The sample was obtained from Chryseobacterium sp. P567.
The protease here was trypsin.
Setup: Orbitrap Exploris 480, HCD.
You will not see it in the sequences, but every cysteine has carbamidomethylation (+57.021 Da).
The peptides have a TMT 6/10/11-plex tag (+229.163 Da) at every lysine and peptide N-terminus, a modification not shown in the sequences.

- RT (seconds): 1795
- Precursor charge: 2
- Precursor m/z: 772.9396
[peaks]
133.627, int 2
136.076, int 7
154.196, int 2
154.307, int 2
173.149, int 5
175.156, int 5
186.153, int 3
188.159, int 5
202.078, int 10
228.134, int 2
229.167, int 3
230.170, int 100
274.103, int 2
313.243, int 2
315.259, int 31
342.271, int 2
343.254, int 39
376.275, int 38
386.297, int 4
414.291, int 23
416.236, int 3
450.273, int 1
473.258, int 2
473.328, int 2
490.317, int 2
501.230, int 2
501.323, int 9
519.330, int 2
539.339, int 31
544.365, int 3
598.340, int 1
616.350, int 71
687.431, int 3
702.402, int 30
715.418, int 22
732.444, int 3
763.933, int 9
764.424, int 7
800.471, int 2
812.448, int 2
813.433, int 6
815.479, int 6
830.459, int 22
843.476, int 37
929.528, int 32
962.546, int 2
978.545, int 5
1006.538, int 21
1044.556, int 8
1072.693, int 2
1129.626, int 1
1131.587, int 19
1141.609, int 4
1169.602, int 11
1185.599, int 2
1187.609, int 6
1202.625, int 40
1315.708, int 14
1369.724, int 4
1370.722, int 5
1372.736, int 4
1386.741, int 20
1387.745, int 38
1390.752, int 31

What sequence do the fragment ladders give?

The precursor, m/z 772.9396 with charge state 2+, has neutral mass 1543.865 Da.

Series: y; read from: C-terminus; start: water plus a proton (19.018):
y1 376.275: +357.257 = K(+229.16)
y2 539.339: +163.064 = Y
y3 702.402: +163.063 = Y
y4 830.459: +128.057 = Q
y5 929.528: +99.069 = V
y6 1044.556: +115.028 = D
y7 1131.587: +87.031 = S
y8 1202.625: +71.038 = A
How far from the last y ion to MH+? 342.25 = L/I with the terminal +229.16

The b-ion series, read from the N-terminus, with a start of 1.007 (one proton):
b1 343.254: +342.247 = L/I with the terminal +229.16
b2 414.291: +71.037 = A
b3 501.323: +87.032 = S
b4 616.350: +115.027 = D
b5 715.418: +99.068 = V
b6 843.476: +128.058 = Q
b7 1006.538: +163.062 = Y
b8 1169.602: +163.064 = Y
Difference between MH+ less water and the last b ion: 357.26 = K(+229.16)

Spectrum assigned to IASDVQYYK (calc. 1543.865 Da). These steps cannot tell L from I.

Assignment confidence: 99%
Assignments:
Imm-Y 136.076
int. VQ 228.134
intact tag 230.170
int. ASD 274.103
a1 315.259
b1 343.254
y1 376.275
a2 386.297
b2 414.291
a3 473.328
b3 501.323
y2 539.339
b4-H2O 598.340
b4 616.350
y3 702.402
b5 715.418
prec-H2O++ 763.933
prec-NH3++ 764.424
y4-H2O 812.448
y4-NH3 813.433
a6 815.479
y4 830.459
b6 843.476
y5 929.528
a7 978.545
b7 1006.538
y6 1044.556
y7 1131.587
a8 1141.609
b8 1169.602
y8-NH3 1185.599
y8 1202.625